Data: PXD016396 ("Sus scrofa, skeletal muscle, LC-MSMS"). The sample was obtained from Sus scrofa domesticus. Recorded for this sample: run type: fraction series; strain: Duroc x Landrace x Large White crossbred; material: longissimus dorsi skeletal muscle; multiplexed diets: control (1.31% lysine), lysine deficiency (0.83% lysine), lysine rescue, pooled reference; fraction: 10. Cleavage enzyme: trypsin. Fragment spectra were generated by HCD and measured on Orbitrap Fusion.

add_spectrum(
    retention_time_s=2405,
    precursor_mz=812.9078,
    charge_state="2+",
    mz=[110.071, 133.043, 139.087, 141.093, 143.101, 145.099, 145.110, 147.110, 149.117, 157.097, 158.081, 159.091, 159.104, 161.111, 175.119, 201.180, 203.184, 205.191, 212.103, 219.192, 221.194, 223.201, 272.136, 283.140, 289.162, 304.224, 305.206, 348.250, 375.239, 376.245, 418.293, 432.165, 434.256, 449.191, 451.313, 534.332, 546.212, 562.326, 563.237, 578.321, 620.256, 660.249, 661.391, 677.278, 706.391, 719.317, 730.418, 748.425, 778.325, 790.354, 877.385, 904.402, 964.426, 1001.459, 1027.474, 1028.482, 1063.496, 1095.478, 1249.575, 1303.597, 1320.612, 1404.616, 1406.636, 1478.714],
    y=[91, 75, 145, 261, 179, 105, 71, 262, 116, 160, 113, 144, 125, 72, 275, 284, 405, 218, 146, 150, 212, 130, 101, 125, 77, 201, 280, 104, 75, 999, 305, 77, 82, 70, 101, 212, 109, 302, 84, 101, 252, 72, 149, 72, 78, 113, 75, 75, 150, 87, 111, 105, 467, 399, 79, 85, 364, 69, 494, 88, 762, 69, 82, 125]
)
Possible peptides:
1) (+304.21)-AWVSVTNNC(+57.02)NR (prob. 0.99)
Calculated monoisotopic mass: 1623.8094 Da
Intensity explained: 40%
Neutral mass: 1623.801 Da
Fragment annotation: 175.119 [y1+], 289.162 [y2+], 449.191 [y3+], 563.237 [y4+], 677.278 [y5+], 778.325 [y6+], 877.385 [y7+], 964.426 [y8+], 1063.496 [y9+], 1249.575 [y10+], 376.245 [b1+], 562.326 [b2+], 661.391 [b3+], 748.425 [b4+], 272.136 [y2-NH3+], 432.165 [y3-NH3+], 546.212 [y4-NH3+], 660.249 [y5-NH3+], 730.418 [b4-H2O+], 348.250 [a1+], 534.332 [a2+], 133.043 [imm(C(cam))], 159.091 [imm(W)]